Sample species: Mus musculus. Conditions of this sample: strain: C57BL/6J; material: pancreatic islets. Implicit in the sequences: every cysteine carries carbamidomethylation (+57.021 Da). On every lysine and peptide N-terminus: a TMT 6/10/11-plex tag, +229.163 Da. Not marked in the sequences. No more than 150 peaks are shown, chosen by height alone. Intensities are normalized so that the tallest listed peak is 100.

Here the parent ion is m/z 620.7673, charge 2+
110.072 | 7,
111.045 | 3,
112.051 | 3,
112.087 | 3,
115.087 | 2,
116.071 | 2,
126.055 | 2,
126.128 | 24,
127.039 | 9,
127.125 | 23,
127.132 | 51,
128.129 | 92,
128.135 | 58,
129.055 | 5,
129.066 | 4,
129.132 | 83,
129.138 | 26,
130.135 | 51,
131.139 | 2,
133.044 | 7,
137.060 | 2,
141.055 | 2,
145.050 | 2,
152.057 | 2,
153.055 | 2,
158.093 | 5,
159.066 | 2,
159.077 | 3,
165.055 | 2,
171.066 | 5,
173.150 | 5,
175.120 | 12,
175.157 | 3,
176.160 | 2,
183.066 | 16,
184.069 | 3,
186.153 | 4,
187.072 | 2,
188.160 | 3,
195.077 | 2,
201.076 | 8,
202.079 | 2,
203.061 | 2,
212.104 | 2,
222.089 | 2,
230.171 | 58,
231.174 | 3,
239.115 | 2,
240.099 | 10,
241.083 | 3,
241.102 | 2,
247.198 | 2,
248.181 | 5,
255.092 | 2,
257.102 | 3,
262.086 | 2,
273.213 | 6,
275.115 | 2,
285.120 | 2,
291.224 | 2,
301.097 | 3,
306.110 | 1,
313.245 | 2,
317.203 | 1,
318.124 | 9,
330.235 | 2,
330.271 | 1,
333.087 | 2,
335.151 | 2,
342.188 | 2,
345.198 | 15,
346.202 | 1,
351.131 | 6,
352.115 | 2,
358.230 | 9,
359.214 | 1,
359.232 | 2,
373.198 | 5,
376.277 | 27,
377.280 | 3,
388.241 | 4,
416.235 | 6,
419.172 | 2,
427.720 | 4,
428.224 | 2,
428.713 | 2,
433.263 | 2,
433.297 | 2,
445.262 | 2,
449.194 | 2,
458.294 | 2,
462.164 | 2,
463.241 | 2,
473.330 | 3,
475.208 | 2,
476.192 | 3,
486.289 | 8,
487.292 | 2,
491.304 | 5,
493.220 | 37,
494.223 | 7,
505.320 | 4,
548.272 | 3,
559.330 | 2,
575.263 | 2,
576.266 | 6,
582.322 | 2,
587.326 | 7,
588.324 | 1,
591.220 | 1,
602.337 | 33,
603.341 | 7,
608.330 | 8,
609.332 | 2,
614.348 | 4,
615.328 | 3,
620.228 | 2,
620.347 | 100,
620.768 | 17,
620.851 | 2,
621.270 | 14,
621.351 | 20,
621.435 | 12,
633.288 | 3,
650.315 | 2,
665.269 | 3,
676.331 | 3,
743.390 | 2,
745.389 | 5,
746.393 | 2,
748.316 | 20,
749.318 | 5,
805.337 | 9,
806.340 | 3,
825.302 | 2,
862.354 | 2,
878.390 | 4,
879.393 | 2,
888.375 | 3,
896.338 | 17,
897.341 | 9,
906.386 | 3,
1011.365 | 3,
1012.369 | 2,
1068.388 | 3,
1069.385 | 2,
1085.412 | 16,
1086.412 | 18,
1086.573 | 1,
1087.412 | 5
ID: DACGN[Deamidated]GTCR
Confidence: 0.99
Modified residues: deamidation on N5
Formula: C43[13C]4H78N15[15N]O19S2
Theoretical neutral mass: 1239.5175 Da
Precursor mass error: +2.0 ppm
Explained intensity: 57%
Fragment ions: 128.129 reporter ion, 129.132 reporter ion, 128.135 reporter ion, 230.171 tag ion, 130.135 reporter ion, 127.132 reporter ion, 493.220 y4, 129.138 reporter ion, 126.128 reporter ion, 127.125 reporter ion, 748.316 b5, 620.768 precursor 2+, 896.338 y8, 345.198 b1, 621.270 precursor 2+ iso1, 175.120 y1, 318.124 y2-NH3, 805.337 b6, 897.341 y8 iso1, 494.223 y4 iso1, 133.044 immonium C(cam), 576.266 b3, 416.235 b2, 158.093 y1-NH3, 749.318 b5 iso1, 388.241 a2, 878.390 a7, 633.288 b4, 888.375 b7-H2O, 112.087 immonium R-NH3, 231.174 tag ion iso1, 906.386 b7, 665.269 y6, 548.272 a3, 806.340 b6 iso1, 476.192 y4-NH3, 335.151 y2, 825.302 y7, 333.087 internal CGN[Deamidated], 475.208 y4-H2O, 419.172 y3-NH3, 879.393 a7 iso1, 131.139 reporter ion, 346.202 b1 iso1, 591.220 y5-NH3, 317.203 a1